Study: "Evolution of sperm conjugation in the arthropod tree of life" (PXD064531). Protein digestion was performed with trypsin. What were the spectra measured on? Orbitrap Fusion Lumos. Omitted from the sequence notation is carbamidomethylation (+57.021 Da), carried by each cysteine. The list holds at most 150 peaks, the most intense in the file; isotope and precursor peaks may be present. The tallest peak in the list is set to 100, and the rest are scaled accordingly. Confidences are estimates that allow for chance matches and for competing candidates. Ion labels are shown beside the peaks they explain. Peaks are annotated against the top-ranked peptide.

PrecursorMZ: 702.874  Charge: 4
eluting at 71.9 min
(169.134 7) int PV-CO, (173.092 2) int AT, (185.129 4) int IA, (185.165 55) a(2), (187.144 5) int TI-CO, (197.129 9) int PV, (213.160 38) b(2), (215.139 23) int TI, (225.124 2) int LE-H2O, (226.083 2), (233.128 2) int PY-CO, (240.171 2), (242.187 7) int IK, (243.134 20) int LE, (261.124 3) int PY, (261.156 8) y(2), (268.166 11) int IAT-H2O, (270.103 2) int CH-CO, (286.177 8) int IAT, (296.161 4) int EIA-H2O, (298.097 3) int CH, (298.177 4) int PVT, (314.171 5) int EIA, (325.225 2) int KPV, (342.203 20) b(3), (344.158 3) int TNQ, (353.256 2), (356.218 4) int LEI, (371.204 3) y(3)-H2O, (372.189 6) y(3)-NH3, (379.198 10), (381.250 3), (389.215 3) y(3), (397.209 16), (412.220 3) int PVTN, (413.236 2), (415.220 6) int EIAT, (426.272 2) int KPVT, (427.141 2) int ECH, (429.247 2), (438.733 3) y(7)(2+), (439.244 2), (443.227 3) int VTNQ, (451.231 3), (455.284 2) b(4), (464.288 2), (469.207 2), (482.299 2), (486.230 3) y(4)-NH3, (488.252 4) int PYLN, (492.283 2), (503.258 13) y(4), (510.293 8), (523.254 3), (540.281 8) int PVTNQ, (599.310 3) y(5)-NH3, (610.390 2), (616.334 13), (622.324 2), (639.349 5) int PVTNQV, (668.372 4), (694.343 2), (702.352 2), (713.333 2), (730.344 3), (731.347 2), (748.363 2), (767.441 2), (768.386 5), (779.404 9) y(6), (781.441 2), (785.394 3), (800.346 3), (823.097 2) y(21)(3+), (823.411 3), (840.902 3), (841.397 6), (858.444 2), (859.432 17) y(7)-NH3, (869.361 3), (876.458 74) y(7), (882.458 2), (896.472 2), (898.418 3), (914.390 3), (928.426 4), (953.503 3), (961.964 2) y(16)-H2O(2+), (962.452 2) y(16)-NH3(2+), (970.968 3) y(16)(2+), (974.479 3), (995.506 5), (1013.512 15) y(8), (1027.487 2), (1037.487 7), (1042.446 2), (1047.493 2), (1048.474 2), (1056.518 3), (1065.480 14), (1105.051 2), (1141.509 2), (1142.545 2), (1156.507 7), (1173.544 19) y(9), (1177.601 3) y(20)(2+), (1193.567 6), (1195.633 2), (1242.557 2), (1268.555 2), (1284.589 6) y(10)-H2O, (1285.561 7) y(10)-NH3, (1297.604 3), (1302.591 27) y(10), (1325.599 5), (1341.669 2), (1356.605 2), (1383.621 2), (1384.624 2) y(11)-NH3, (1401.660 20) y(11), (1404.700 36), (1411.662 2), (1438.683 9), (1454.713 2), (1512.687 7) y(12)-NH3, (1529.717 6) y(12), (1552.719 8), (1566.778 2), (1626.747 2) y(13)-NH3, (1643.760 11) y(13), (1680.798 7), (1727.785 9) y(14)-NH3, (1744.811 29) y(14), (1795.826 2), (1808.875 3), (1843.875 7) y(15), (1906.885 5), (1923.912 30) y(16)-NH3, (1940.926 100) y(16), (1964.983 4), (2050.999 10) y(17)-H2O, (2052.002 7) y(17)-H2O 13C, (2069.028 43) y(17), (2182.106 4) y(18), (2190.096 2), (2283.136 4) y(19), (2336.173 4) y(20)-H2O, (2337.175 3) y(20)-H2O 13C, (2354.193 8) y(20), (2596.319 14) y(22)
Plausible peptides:
- VLEIATIKPVTNQVECHPYLNQNK (prob. 99%)
Mods: only the fixed ones | Chemical formula: C124H202N34O38S | Monoisotopic mass: 2807.4640 Da | Bonds covered: 20 of 23 | Source protein: NADP-dependent oxidoreductase domain-containing protein (g.15371, A0A1B6GJ45)